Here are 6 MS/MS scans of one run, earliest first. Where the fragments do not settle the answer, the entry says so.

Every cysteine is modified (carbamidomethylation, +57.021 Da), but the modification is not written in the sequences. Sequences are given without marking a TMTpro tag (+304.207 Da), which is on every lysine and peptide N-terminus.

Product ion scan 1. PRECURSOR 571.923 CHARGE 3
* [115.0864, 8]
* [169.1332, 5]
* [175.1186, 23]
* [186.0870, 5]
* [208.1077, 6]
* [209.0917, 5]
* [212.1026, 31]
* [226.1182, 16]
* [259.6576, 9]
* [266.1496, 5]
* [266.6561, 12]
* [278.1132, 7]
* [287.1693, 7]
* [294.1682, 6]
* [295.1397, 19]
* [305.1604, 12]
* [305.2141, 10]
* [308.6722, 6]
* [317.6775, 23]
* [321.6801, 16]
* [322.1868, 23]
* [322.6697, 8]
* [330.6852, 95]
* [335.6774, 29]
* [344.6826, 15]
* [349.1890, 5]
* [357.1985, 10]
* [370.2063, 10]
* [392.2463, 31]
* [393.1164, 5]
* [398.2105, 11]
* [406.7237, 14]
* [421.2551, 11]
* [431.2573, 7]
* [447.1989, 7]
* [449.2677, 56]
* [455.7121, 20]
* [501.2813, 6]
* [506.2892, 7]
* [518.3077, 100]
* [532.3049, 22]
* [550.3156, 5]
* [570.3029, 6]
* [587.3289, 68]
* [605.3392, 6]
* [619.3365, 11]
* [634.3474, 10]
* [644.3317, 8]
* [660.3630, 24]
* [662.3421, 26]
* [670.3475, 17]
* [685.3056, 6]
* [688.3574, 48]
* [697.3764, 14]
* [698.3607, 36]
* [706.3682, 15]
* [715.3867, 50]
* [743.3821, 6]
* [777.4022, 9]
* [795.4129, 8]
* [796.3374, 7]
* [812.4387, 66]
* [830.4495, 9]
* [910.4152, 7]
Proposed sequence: SGTSS(ph)PQS(ph)PVFR [moderate, 65%] or SGTS(ph)SPQS(ph)PVFR [very weak, 25%] or SGT(ph)SSPQS(ph)PVFR [very weak, 5%]
Too few site-determining ions to place the modification firmly.
Protein's organism: Homo sapiens
Fragment ions (best match): y4 at 518.3077, y5-H3PO4 at 587.3289, y7-H3PO4 at 812.4387, b2 at 449.2677, y6-H3PO4 at 715.3867, b1 at 392.2463, y2 at 322.1868, y1 at 175.1186, b3-H2O at 532.3049, y7(2+) at 455.7121, int PQ at 226.1182, b5-H3PO4 at 706.3682, y7-H3PO4(2+) at 406.7237, y2-NH3 at 305.1604, b4-H2O at 619.3365, y3 at 421.2551, cleaved tag at 305.2141, y4(2+) at 259.6576, y7-NH3(2+) at 447.1989, y7 at 910.4152, b2-H2O at 431.2573, y6-NH3 at 796.3374, y4-NH3 at 501.2813, y5-H3PO4(2+) at 294.1682, y5 at 685.3056, b3 at 550.3156, int S(ph)PQ at 393.1164

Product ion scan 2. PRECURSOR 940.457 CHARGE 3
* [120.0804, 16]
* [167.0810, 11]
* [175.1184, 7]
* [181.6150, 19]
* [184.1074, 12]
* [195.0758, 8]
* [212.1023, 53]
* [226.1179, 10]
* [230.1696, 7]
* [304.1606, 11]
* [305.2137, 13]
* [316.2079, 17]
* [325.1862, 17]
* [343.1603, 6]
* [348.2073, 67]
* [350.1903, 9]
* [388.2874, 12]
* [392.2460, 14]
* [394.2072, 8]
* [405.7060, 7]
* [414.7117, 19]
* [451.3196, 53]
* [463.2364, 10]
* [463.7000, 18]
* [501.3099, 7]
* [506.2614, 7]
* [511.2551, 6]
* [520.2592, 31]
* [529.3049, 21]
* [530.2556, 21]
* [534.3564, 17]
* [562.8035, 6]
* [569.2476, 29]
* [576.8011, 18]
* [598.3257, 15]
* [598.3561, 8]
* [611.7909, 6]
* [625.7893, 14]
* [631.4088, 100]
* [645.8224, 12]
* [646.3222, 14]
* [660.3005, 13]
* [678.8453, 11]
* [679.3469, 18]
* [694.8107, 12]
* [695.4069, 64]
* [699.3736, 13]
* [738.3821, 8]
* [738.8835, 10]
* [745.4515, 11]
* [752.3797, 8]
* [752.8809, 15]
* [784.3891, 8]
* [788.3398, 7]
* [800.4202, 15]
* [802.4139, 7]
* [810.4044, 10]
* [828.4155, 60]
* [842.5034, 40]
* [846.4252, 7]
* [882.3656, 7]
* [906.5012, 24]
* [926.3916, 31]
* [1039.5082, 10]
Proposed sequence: SHS(ph)TEPNLSSFLNDPNPM(ox)K [strong, 90%] or SHST(ph)EPNLSSFLNDPNPM(ox)K [very weak, 10%]
Too few site-determining ions to place the modification firmly.
Mods: phosphorylation on S3 and oxidation on M18 | Molecular formula: C106[13C]14H190N27[15N]4O42PS | Monoisotopic mass: 2818.3494 Da | Protein's organism: Homo sapiens | Residues whose order the peaks leave open: S3-E5, P6-N7, S9-D14, P15-N16
Fragment ions (best match): y3-CH4SO at 631.4088, y3(2+) at 348.2073, y3 at 695.4069, b5-H3PO4 at 828.4155, y1 at 451.3196, int PN at 212.1023, y5-CH4SO at 842.5034, b7-H3PO4(2+) at 520.2592, b5 at 926.3916, b7(2+) at 569.2476, y5 at 906.5012, b2 at 529.3049, b5-H3PO4(2+) at 414.7117, b5(2+) at 463.7000, b8-H3PO4(2+) at 576.8011, y2-CH4SO at 534.3564, y3-CH4SO(2+) at 316.2079, int PNL at 325.1862, F immonium at 120.0804, b3-H3PO4 at 598.3257, b8(2+) at 625.7893, b1 at 392.2460, int PNLSSF at 646.3222, b4-H3PO4 at 699.3736, b9-H2O(2+) at 660.3005, cleaved tag at 305.2137, int PN-CO at 184.1074, y4-CH4SO at 745.4515, b7-H3PO4 at 1039.5082, b6-H3PO4(2+) at 463.2364, b4-H3PO4(2+) at 350.1903, y2 at 598.3561, a2 at 501.3099, int LND at 343.1603

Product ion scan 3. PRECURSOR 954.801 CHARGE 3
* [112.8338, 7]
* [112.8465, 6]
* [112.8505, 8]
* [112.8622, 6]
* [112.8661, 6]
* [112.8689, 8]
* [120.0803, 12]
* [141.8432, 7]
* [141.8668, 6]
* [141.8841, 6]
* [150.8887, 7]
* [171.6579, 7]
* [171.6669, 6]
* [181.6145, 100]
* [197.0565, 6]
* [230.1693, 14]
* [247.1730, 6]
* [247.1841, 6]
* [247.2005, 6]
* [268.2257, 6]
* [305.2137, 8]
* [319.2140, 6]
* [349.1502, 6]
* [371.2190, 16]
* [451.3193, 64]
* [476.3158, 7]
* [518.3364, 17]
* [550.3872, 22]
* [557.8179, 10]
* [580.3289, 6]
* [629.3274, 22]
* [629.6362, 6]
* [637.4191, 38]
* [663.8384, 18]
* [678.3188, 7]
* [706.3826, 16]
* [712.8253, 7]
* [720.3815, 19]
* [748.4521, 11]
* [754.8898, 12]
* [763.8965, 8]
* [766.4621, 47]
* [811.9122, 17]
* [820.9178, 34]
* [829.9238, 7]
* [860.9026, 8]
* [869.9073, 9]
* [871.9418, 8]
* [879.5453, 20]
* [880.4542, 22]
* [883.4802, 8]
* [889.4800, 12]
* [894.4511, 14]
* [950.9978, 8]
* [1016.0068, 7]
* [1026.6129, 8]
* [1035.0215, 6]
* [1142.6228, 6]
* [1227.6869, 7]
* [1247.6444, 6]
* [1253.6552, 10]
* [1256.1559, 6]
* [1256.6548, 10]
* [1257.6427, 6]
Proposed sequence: GRPGS(ph)GTSGVDS(ph)LSNFIESVK [strong, 85%] or GRPGSGTS(ph)GVDS(ph)LSNFIESVK [very weak, 10%]
Too few site-determining ions to place the modification firmly.
Mods: phosphorylation on S5 and phosphorylation on S12 | Molecular formula: C104[13C]14H196N28[15N]4O45P2 | Monoisotopic mass: 2861.3859 Da | Protein's organism: Homo sapiens | Residues whose order the peaks leave open: G1-R2, P3-D11, S12-L13, S14-N15
Fragment ions (best match): y1 at 451.3193, y4 at 766.4621, y3 at 637.4191, b11-H3PO4(2+) at 629.3274, y2 at 550.3872, y5 at 879.5453, b2 at 518.3364, b5-H3PO4(2+) at 371.2190, F immonium at 120.0803, y4-H2O at 748.4521, b15-H3PO4(2+) at 869.9073, y6 at 1026.6129, cleaved tag at 305.2137, b12-H3PO4(2+) at 712.8253, y8 at 1227.6869, b11(2+) at 678.3188, b10-H3PO4 at 1142.6228, int SNF at 349.1502, b11-H3PO4 at 1257.6427, y3(2+) at 319.2140

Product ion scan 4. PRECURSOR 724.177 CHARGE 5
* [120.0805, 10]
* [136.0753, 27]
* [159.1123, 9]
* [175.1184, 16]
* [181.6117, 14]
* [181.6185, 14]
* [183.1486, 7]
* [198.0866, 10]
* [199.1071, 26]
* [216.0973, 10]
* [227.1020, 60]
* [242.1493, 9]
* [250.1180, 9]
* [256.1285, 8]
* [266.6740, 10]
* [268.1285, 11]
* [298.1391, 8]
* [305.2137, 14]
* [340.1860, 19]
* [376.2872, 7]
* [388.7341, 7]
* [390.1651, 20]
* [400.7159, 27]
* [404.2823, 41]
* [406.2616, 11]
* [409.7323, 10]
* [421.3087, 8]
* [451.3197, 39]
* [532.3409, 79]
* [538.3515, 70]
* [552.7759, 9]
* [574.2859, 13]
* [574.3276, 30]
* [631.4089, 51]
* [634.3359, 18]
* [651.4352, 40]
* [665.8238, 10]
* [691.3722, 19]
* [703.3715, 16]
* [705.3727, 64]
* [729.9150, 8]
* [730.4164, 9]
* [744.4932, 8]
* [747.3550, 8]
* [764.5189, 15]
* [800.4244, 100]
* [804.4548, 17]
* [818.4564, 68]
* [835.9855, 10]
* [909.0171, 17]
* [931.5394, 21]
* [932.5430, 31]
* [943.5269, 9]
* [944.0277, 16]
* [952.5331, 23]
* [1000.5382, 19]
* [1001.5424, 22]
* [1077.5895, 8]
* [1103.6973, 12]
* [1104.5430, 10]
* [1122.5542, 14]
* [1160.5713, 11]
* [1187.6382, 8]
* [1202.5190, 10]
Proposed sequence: VQVLDTNDLRPLFSPTSY(ph)SVSLPENTAIR [weak, 60%] or VQVLDTNDLRPLFS(ph)PTSYSVSLPENTAIR [very weak, 15%] or VQVLDTNDLRPLFSPTSYS(ph)VSLPENTAIR [very weak, 5%] or another sequence or form [very weak, 20%]
Too few site-determining ions to place the modification firmly.
Fragment ions (best match): y7 at 800.4244, b2 at 532.3409, b3 at 631.4089, b1 at 404.2823, y5 at 574.3276, Y immonium at 136.0753, y7(2+) at 400.7159, y9 M+1 at 1001.5424, y9 at 1000.5382, int LPE at 340.1860, y6 at 703.3715, y1 at 175.1184, cleaved tag at 305.2137, F immonium at 120.0805, b10(2+) M+1 at 730.4164, b4 at 744.4932, b10(2+) at 729.9150, a1 at 376.2872

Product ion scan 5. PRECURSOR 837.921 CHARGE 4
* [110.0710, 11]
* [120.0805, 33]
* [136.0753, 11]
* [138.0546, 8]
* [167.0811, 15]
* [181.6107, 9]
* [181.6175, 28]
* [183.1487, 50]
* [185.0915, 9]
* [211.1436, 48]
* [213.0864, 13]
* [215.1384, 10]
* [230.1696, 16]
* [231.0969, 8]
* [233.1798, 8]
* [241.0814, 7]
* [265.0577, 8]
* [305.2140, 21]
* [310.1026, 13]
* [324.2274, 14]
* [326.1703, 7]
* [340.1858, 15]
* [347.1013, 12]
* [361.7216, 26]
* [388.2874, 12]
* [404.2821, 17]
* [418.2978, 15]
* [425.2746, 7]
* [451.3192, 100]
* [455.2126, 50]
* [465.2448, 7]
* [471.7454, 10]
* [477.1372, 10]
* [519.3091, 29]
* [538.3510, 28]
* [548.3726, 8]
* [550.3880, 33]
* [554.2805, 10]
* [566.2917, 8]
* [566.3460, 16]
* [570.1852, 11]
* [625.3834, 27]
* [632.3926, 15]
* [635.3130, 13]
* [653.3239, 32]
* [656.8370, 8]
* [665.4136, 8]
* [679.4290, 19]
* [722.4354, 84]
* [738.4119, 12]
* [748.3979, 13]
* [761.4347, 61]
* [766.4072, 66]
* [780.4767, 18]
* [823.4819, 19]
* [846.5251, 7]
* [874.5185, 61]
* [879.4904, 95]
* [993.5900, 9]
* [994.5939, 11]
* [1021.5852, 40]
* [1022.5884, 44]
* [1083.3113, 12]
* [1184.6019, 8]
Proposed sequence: VDLELFPS(ph)PDMECADVPLLTPSSK [strong, 90%]
Mods: phosphorylation on S8 | Molecular formula: C133[13C]14H237N28[15N]4O49PS2 | Monoisotopic mass: 3347.6567 Da | Protein's organism: Homo sapiens | Residues whose order the peaks leave open: P7-L19
Fragment ions: y1 at 451.3192, y4 at 722.4354, b4 at 761.4347, b5 at 874.5185, b6 M+1 at 1022.5884, b6 at 1021.5852, F immonium at 120.0805, b2 at 519.3091, y2 at 538.3510, y3 at 625.3834, y4(2+) at 361.7216, cleaved tag at 305.2140, y5 at 823.4819, b1 at 404.2821, b3 at 632.3926, int PLL at 324.2274, int CAD at 347.1013, a6 M+1 at 994.5939, int PS(ph)PD at 477.1372, a6 at 993.5900, int PLLT at 425.2746, a5 at 846.5251

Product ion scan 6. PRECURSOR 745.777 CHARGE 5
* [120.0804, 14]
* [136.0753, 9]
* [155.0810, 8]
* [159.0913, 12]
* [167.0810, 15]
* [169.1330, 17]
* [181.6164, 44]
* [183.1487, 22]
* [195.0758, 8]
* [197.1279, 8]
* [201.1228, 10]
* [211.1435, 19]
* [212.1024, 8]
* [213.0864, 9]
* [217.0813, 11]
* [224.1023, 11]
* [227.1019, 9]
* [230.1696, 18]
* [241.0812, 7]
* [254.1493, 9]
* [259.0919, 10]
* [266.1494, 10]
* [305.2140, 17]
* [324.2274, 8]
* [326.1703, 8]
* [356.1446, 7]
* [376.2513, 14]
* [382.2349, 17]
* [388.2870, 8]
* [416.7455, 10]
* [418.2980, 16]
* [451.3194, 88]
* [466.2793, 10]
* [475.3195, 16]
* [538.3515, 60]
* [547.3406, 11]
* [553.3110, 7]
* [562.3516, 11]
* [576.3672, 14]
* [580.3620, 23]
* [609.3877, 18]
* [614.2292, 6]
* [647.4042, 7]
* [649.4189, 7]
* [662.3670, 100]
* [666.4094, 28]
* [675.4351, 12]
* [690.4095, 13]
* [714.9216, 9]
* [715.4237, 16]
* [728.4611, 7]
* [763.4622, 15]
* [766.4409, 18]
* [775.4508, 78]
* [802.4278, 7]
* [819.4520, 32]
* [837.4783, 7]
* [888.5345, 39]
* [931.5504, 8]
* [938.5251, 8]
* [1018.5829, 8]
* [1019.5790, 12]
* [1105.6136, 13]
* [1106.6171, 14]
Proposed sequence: LEDILMDDTLS(ph)PVGVTDPLLSSVS(ph)PGASK [weak, 60%] or LEDILMDDT(ph)LSPVGVTDPLLSSVS(ph)PGASK [very weak, 30%] or LEDILMDDTLSPVGVT(ph)DPLLSSVS(ph)PGASK [very weak, 5%]
Too few site-determining ions to place the modification firmly.
Protein's organism: Homo sapiens
Fragment ions (best match): b3 at 662.3670, y1 at 451.3194, b4 at 775.4508, y2 at 538.3515, b5 at 888.5345, y4 at 666.4094, int PL-CO at 183.1487, int PL at 211.1435, y3 at 609.3877, y5(2+) at 382.2349, cleaved tag at 305.2140, int PV-CO at 169.1330, b1 at 418.2980, y5 at 763.4622, y9-H3PO4 M+1 at 1106.6171, y9-H3PO4 at 1105.6136, b6 at 1019.5790, int DT at 217.0813, b2 at 547.3406, y7-H3PO4(2+) at 466.2793, y6-H3PO4(2+) at 416.7455, int VT at 201.1228, int PVG at 254.1493, y12-H3PO4(2+) at 714.9216, int DP at 213.0864, int DPL at 326.1703, y7-H3PO4 at 931.5504, y8-H3PO4 at 1018.5829, int PV at 197.1279, int PLL at 324.2274, int PG at 155.0810, y9-H3PO4(2+) at 553.3110

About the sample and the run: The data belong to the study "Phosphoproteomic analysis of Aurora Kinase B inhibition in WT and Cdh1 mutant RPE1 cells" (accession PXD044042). Organism of origin: Homo sapiens. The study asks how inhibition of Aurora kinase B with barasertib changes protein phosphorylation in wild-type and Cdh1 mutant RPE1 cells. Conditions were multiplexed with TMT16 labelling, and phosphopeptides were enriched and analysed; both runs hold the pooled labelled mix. The sample was digested using trypsin. Spectra were recorded on Orbitrap Eclipse using HCD fragmentation.